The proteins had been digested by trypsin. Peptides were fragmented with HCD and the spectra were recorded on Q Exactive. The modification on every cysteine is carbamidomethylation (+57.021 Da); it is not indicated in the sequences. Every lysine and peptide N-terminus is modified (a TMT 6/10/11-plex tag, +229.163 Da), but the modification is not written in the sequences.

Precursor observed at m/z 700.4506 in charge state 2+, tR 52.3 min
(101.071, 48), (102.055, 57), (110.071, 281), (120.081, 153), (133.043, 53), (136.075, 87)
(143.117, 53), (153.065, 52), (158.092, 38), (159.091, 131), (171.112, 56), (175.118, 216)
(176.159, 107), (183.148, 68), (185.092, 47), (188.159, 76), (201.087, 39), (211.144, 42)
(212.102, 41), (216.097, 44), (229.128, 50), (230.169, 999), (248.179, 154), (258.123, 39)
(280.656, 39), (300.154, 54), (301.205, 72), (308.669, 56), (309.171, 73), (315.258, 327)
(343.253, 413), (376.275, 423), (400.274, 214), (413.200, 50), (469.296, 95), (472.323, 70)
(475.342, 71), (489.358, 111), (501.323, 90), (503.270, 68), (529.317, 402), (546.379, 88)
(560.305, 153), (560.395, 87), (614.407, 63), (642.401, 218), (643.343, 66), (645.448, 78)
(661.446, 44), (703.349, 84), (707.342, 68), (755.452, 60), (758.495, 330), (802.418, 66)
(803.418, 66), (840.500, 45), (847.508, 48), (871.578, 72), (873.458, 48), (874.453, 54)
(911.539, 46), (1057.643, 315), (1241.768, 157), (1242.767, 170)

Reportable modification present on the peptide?
No, none to report.

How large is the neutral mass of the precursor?
The expression (m/z − 1.00728) × 2 evaluates to 1398.887 Da.

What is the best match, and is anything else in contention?
LPLSDVAVK, probability 0.99

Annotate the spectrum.
  230.169 cleaved tag
  376.275 y1
  343.253 b1
  315.258 a1
  1057.643 y8
  546.379 y3
  645.448 y4
  475.342 y2
  755.452 b5
  413.200 int. PLSD
  847.508 y6
Probable co-eluting peptide: AVCM[Oxidation]LSNTTAVAEAWAR (3+, m/z 699.35): y1 175.118, b2 400.274, y4 503.270, b3 560.305, y6 703.349, b4 707.342, y7 802.418, y8 873.458